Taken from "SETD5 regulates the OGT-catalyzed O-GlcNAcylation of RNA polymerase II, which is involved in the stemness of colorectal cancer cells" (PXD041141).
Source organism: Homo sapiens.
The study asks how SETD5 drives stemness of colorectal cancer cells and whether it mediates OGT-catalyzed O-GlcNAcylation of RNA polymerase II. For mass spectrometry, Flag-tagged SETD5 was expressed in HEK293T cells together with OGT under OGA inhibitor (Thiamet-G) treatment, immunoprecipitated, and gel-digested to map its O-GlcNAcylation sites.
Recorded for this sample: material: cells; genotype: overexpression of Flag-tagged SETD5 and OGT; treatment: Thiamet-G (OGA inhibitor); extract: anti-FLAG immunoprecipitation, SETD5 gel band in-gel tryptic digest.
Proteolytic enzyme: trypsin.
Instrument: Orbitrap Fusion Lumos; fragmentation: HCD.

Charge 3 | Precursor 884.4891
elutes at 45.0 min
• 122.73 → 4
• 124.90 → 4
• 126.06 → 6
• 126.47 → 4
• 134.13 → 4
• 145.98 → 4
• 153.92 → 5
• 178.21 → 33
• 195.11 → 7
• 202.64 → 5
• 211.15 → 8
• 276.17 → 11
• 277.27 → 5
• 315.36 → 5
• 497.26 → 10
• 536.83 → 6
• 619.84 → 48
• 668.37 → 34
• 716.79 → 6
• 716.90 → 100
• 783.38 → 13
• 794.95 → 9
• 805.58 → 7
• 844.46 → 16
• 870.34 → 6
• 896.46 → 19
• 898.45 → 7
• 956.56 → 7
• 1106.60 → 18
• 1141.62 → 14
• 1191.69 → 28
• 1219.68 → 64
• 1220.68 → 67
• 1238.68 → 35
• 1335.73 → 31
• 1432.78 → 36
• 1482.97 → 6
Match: RNPNATELPLLPPPPSLPTIGAETR [90%]
Molecular formula: C118H195N33O36
Calculated monoisotopic mass: 2650.4442 Da
Precursor error: +0.5 ppm
Bond coverage: 10 of 24
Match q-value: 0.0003
Protein match: Histone-lysine N-methyltransferase SETD5 (SETD5, Q9C0A6)
Species: Homo sapiens
Stretches of unproven order: R1-E7, P15-L17, P18-E23, T24-R25
Peaks accounted for: 195.11 internal-PP, 211.15 internal-LP, 276.17 y2, 497.26 b9^2, 619.84 y12^2, 668.37 y13^2, 716.90 y14^2, 783.38 b7, 844.46 y8, 896.46 b8, 1106.60 b10, 1141.62 y11, 1191.69 a11, 1219.68 b11, 1220.68 b11 13C, 1238.68 y12, 1335.73 y13, 1432.78 y14